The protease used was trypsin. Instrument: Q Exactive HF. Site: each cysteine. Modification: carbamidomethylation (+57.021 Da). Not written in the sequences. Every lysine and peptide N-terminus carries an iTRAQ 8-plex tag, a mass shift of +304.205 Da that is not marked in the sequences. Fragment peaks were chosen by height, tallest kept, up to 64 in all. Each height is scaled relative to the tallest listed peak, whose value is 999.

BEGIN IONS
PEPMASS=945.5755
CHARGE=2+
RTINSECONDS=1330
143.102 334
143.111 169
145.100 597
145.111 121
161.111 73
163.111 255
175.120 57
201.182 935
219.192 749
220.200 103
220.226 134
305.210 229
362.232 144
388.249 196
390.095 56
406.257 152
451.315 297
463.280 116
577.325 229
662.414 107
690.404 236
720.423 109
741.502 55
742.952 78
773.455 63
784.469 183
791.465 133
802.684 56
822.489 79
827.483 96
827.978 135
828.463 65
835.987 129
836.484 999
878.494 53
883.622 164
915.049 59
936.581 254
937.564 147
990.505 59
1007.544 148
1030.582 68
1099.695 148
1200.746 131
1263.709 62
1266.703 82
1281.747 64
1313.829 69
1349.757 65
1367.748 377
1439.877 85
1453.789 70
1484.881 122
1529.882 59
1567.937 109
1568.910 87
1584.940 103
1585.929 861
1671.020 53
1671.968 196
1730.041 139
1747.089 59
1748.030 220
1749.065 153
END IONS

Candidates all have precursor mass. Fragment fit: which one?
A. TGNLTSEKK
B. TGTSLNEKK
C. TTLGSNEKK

Option: A; peptide: TGNLTSEKK. Per candidate, the matched b and y ions number 15 for A, 9 for B and 8 for C.

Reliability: almost certain
Explained peaks: [(406.257, "b1"), (451.315, "y1"), (463.280, "b2"), (577.325, "b3"), (662.414, "a4"), (690.404, "b4"), (720.423, "b8^2"), (742.952, "y8^2"), (773.455, "b5-18"), (791.465, "b5"), (878.494, "b6"), (883.622, "y2"), (936.581, "parent-18^2"), (990.505, "b7-17"), (1007.544, "b7"), (1099.695, "y4"), (1200.746, "y5"), (1313.829, "y6"), (1484.881, "y8")]